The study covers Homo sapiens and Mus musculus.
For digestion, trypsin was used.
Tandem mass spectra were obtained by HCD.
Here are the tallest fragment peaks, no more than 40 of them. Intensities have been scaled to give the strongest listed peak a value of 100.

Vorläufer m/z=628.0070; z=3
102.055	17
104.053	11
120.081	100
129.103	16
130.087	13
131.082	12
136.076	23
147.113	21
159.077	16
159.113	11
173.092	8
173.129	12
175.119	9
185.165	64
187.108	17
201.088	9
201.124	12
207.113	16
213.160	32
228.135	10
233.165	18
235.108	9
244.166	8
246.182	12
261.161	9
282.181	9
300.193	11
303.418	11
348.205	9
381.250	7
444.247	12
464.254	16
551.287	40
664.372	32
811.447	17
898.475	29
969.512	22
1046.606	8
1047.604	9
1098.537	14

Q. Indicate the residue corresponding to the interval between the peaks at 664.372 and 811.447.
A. Gap: 147.075 | Match: phenylalanine (F) | Residue mass: 147.068

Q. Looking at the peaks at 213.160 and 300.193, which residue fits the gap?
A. The gap equals 87.033 and corresponds to serine (S), which has a residue mass of 87.032.

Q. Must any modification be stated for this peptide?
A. The answer is no.

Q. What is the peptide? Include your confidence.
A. LVSVLNSAEASFLSSMVK - confident

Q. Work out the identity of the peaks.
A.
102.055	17 [imm E]
104.053	11 [imm M]
120.081	100 [imm F]
129.103	16 [y1-H2O]
130.087	13 [y1-NH3]
131.082	12 [internal SA-CO]
136.076	23 [?]
147.113	21 [y1]
159.077	16 [internal SA]
159.113	11 [internal VS-CO]
173.092	8 [internal AE-CO]
173.129	12 [internal LS-CO]
175.119	9 [?]
185.165	64 [a2]
187.108	17 [internal VS]
201.088	9 [internal AE]
201.124	12 [internal LS]
207.113	16 [internal SF-CO]
213.160	32 [b2]
228.135	10 [internal LN]
233.165	18 [internal FL-CO]
235.108	9 [internal SF]
244.166	8 [?]
246.182	12 [y2]
261.161	9 [internal FL]
282.181	9 [b3-H2O]
300.193	11 [b3]
303.418	11 [?]
348.205	9 [?]
381.250	7 [b4-H2O]
444.247	12 [?]
464.254	16 [y4]
551.287	40 [y5]
664.372	32 [y6]
811.447	17 [y7]
898.475	29 [y8]
969.512	22 [y9]
1046.606	8 [?]
1047.604	9 [?]
1098.537	14 [?]

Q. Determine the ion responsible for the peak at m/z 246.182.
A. That's y2 at m/z 246.182, in other words the last 2 residues (VK), charge 1+.

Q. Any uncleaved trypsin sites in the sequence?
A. There are none.

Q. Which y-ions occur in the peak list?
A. y1, y2, y4, y5, y6, y7, y8 and y9.